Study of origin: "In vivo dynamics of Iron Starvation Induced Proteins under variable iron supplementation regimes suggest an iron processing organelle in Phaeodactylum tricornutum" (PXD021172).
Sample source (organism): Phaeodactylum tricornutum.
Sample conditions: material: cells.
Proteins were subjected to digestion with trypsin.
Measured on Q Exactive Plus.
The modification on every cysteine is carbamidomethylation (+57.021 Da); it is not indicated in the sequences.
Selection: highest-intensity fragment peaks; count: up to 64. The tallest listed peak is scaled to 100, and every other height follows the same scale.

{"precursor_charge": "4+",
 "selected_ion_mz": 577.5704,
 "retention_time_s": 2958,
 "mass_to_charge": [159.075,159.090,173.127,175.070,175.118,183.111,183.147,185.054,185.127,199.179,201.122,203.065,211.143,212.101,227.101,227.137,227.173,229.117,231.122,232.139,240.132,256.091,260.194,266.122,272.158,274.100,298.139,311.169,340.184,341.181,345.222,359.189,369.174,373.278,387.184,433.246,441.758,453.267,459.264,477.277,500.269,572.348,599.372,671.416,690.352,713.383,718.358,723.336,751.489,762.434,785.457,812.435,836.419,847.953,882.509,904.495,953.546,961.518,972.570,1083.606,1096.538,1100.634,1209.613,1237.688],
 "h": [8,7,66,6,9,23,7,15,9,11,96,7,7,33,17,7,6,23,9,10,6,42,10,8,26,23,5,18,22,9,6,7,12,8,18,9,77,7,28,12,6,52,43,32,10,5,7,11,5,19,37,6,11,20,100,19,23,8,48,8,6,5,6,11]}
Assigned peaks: {"y2": 260.19, "y3": 373.28, "y5": 599.37, "y6": 762.43, "y8": 972.57, "y9": 1100.63, "y10": 1237.69, "y13^2": 812.44, "y14^2": 847.95, "y15^2": 904.50, "b2": 229.12, "b4": 387.18, "b5": 500.27, "y9-NH3": 1083.61, "b3-H2O": 298.14, "b4-H2O": 369.17, "a2": 201.12, "a4": 359.19, "internal-DSA-H2O": 256.09, "internal-SAI": 272.16, "internal-DSA": 274.10, "internal-PEL": 340.18, "internal-PELI": 453.27, "internal-PLYPEL": 713.38}
First choice: LDSAILAEEKHQPLYPELIK
Assignment confidence: 99%
Could also be: -
Modified residues: none; Formula: C106H171N25O32; Calculated mass: 2306.2522 Da; Cleavages seen: 12 of 19; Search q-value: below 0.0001; Protein: Adenosine kinase (PHATRDRAFT_51242, B7GCE4); Residues: 34-53; Taxon: Phaeodactylum tricornutum; Order not shown by the fragments: L1-D2, S3-A4, E8-K10, P13-L14, P16-E17, I19-K20